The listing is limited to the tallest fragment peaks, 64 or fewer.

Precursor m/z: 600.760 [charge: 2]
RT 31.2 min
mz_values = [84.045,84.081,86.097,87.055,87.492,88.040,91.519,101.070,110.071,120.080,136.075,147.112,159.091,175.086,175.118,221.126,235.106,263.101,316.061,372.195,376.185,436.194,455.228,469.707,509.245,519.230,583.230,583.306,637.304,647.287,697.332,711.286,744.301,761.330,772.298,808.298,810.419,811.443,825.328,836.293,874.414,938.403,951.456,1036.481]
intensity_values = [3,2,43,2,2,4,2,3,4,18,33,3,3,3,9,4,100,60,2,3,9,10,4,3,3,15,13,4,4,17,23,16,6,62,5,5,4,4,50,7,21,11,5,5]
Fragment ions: 235.11 [a2], 761.33 [y6-CH4SO], 263.10 [b2], 825.33 [y6], 86.10 [immonium L/I], 874.41 [y7-CH4SO], 120.08 [immonium F], 647.29 [y5-CH4SO], 711.29 [y5], 519.23 [y4-CH4SO], 583.23 [y4], 938.40 [y7], 436.19 [y3], 376.19 [b3], 175.12 [y1], 808.30 [y6-NH3], 88.04 [a1], 469.71 [y7^2], 101.07 [immonium Q], 84.05 [immonium Q-NH3], 372.20 [y3-CH4SO], 87.06 [immonium N]
Best match: DFLNQM[Oxidation]NM[Oxidation]R
Certainty: firm, 99%
Not ruled out: none in contention
PTMs: oxidation on M6 and oxidation on M8
Molecular formula: C48H77N15O17S2
Calculated monoisotopic mass: 1199.5063 Da
Intensity explained: 78%
Backbone bonds with an ion: 6 of 8
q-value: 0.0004
Order not shown by the fragments: D1-F2, N7-M8

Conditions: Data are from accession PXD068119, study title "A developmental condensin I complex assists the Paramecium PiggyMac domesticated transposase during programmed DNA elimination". Origin (species): Paramecium tetraurelia. Protease used: trypsin. Tandem mass spectra were obtained on timsTOF Pro 2.